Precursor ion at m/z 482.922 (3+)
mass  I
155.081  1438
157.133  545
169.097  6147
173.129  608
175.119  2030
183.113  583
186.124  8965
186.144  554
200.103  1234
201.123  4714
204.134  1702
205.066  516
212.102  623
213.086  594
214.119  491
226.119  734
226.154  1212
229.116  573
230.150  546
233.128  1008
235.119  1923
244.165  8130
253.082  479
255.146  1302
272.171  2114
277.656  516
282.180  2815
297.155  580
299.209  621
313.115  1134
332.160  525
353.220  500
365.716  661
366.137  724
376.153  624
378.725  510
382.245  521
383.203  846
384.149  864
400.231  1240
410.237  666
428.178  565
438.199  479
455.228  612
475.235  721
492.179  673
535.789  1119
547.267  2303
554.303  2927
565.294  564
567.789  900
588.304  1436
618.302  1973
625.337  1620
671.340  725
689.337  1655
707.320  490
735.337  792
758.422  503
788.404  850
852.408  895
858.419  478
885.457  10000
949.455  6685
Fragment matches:
mz,ion
885.457,y8-CH4SO
949.455,y8
554.303,y5-CH4SO
547.267,y4
272.171,y2
175.119,y1
618.302,y5
689.337,y6
588.304,b11(2+)
255.146,y2-NH3
400.231,y3
200.103,b3
535.789,y9-CH4SO(2+)
567.789,y9(2+)
852.408,y7
788.404,y7-CH4SO
383.203,y3-NH3
475.235,y8(2+)
332.160,internal PYA
758.422,b7
Suggested sequence: AGALK[+57.0215]PYAAM[+15.9949]QPR
Estimated probability: 90%
Calculated monoisotopic mass: 1445.7449 Da; Explained intensity: 41%; Bonds covered: 10 of 12; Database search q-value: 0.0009; Protein: Extra-cytoplasmic Solute Receptor (bug, Q1LS60); Protein positions: 217-229; Order not shown by the fragments: A1-A3

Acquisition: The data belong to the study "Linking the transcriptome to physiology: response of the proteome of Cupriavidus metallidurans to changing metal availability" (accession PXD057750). The sample derives from Cupriavidus metallidurans CH34. Recorded for this sample: medium: Tris-buffered mineral salt medium with sodium gluconate. The enzyme used for digestion was trypsin. Instrument used: Orbitrap Exploris 480. Fragmentation used: HCD.